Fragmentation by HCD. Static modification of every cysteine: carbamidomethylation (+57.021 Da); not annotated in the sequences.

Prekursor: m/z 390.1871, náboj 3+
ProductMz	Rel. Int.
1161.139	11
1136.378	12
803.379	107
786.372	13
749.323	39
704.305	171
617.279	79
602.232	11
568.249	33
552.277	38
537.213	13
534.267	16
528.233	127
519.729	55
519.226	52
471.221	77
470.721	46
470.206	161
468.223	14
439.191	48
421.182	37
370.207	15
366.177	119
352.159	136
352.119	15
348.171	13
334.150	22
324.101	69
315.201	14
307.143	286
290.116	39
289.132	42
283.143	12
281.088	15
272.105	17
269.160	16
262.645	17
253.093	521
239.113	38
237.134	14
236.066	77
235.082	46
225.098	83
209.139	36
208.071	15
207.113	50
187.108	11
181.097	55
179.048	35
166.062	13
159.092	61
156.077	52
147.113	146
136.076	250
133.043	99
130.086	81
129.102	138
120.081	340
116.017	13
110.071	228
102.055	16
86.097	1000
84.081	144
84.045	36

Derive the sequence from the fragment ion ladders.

Since the precursor at m/z 390.1871 has charge 3+, its neutral mass is 1167.539 Da.

y ladder from the C-terminus, baseline water + proton = 19.018:
y1 147.113: +128.095 = K
y2 307.143: +160.030 = C(+57.02)
y3 470.206: +163.063 = Y
y4 617.279: +147.073 = F
y5 704.305: +87.026 = S
y6 803.379: +99.074 = V
Remainder from the last y ion to MH+: 365.17 = a gap of unknown composition

b series, read from the N-terminus, starting from a proton (1.007):
b 366.177: +365.170 = a gap of unknown composition
b 552.277: +186.100 = a mass that would fit S + V

These steps get as far as (365.170 Da)VSFYCK, leaving the gaps open.

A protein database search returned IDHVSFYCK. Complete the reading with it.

IDH weighs 365.170, for the gap of 365.170.
The whole peptide comes to 1167.538 Da, against 1167.539 measured.

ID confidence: 0.99
Labelled peaks: 84.081 imm(K-NH3), 86.097 imm(L/I), 110.071 imm(H), 120.081 imm(F), 129.102 y1-H2O, 130.086 y1-NH3, 133.043 imm(C(cam)), 136.076 imm(Y), 147.113 y1, 187.108 int(VS), 209.139 int(HV-CO), 225.098 int(DH-CO), 237.134 int(HV), 253.093 int(DH), 289.132 y2-H2O, 290.116 y2-NH3, 307.143 y2, 324.101 int(YC), 352.159 int(DHV), 366.177 b3, 439.191 int(DHVS), 470.206 y3, 470.721 y7 2+, 519.226 y8-H2O 2+, 519.729 y8-H2O 2+ isotope, 528.233 y8 2+, 534.267 b5-H2O, 552.277 b5, 617.279 y4, 704.305 y5, 803.379 y6